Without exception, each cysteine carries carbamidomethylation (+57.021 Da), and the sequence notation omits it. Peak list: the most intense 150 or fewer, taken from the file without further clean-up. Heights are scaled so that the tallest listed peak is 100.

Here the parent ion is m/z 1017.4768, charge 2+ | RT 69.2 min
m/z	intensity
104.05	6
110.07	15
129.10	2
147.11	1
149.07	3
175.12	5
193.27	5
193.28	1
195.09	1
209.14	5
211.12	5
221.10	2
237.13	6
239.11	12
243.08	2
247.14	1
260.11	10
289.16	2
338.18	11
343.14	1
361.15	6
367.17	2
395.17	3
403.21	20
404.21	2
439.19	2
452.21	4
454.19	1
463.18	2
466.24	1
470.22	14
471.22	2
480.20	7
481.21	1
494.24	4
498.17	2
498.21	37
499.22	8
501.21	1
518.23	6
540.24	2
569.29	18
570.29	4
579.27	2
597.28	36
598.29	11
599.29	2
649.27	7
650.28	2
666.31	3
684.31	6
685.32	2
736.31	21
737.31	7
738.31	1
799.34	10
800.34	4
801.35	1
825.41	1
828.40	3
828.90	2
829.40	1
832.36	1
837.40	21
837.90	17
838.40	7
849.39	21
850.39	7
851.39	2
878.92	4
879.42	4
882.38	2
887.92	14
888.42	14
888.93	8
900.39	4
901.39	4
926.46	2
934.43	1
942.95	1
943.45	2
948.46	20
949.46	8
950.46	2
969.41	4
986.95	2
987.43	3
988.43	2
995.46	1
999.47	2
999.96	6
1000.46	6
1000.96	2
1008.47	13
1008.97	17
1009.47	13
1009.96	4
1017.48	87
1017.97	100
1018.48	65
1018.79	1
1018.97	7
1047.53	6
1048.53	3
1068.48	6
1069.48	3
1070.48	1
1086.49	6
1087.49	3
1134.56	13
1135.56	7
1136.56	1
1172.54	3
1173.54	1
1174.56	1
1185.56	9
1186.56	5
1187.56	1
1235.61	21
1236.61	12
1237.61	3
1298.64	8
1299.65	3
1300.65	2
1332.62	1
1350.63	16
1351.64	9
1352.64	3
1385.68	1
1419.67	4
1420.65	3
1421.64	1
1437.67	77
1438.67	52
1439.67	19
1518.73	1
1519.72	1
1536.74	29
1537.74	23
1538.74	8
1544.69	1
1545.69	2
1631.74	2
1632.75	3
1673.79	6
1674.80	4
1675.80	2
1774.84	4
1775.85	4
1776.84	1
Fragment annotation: 104.05 (M immonium), 110.07 (H immonium), 175.12 (y(1)), 209.14 (int HV-CO), 211.12 (int TH-CO), 221.10 (int TH-H2O), 237.13 (int HV), 239.11 (int TH), 243.08 (b(2)-NH3), 260.11 (b(2)), 289.16 (y(2)), 338.18 (int THV), 343.14 (b(3)-H2O), 361.15 (b(3)), 367.17 (int QTH), 403.21 (y(3)), 404.21 (y(3)+i), 439.19 (int HVSD), 466.24 (int QTHV), 470.22 (a(4)), 471.22 (a(4)+i), 480.20 (b(4)-H2O), 481.21 (b(4)-H2O+i), 498.21 (b(4)), 499.22 (b(4)+i), 501.21 (y(4)-NH3), 518.23 (y(4)), 569.29 (a(5)), 570.29 (a(5)+i), 579.27 (b(5)-H2O), 597.28 (b(5)), 598.29 (b(5)+i), 599.29 (b(5)+2i), 649.27 (y(5)), 650.28 (y(5)+i), 666.31 (b(6)-H2O), 684.31 (b(6)), 685.32 (b(6)+i), 736.31 (y(6)), 737.31 (y(6)+i), 738.31 (y(6)+2i), 799.34 (b(7)), 800.34 (b(7)+i), 801.35 (b(7)+2i), 828.40 (y(15)-H2O(2+)), 828.90 (y(15)-H2O(2+)+i), 829.40 (y(15)-H2O(2+)+2i), 832.36 (y(7)-NH3), 837.40 (y(15)(2+)), 837.90 (y(15)(2+)+i), 838.40 (y(15)(2+)+2i), 849.39 (y(7)), 850.39 (y(7)+i), 851.39 (y(7)+2i), 878.92 (y(16)-H2O(2+)), 879.42 (y(16)-H2O(2+)+i), 882.38 (b(8)-H2O), 887.92 (y(16)(2+)), 888.42 (y(16)(2+)+i), 888.93 (y(16)(2+)+2i), 900.39 (b(8)), 901.39 (b(8)+i), 942.95 (y(17)-H2O(2+)), 943.45 (y(17)-NH3(2+)), 948.46 (y(8)), 949.46 (y(8)+i), 950.46 (y(8)+2i), 969.41 (b(9)-H2O), 987.43 (b(9)), 988.43 (b(9)+i), 1008.47 (prec-H2O(2+)), 1008.97 (prec-NH3(2+)), 1009.47 (prec-NH3(2+)+i), 1009.96 (prec-NH3(2+)+2i), 1017.48 (prec(2+)), 1017.97 (prec(2+)+i), 1018.48 (prec(2+)+2i), 1018.97 (prec(2+)+3i), 1047.53 (y(9)), 1048.53 (y(9)+i), 1068.48 (b(10)-H2O), 1069.48 (b(10)-H2O+i), 1070.48 (b(10)-H2O+2i), 1086.49 (b(10)), 1087.49 (b(10)+i), 1134.56 (y(10)), 1135.56 (y(10)+i), 1136.56 (y(10)+2i), 1185.56 (b(11)), 1186.56 (b(11)+i), 1187.56 (b(11)+2i), 1235.61 (y(11)), 1236.61 (y(11)+i), 1237.61 (y(11)+2i), 1298.64 (b(12)), 1299.65 (b(12)+i), 1300.65 (b(12)+2i), 1332.62 (y(12)-H2O), 1350.63 (y(12)), 1351.64 (y(12)+i), 1352.64 (y(12)+2i), 1385.68 (b(13)), 1420.65 (y(13)-NH3), 1437.67 (y(13)), 1438.67 (y(13)+i), 1439.67 (y(13)+2i), 1518.73 (y(14)-H2O), 1519.72 (y(14)-H2O+i), 1536.74 (y(14)), 1537.74 (y(14)+i), 1538.74 (y(14)+2i), 1631.74 (b(15)), 1632.75 (b(15)+i), 1673.79 (y(15)), 1674.80 (y(15)+i), 1675.80 (y(15)+2i), 1774.84 (y(16)), 1775.85 (y(16)+i), 1776.84 (y(16)+2i)
Putative peptide: MQTHVSDTSVVLSMDNNR (99%)
Mods: none
Elemental formula: C81H136N26O31S2
Share of listed intensity explained: 95%
Backbone bonds with an ion: 16 of 17
Observed mass: 2032.939 Da
Order not fixed by the main ion series: M1-Q2

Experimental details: The specimen is from Homo sapiens. Experimental condition: material: saliva; clinical group: healthy; fraction: 4. Which fragmentation method? HCD.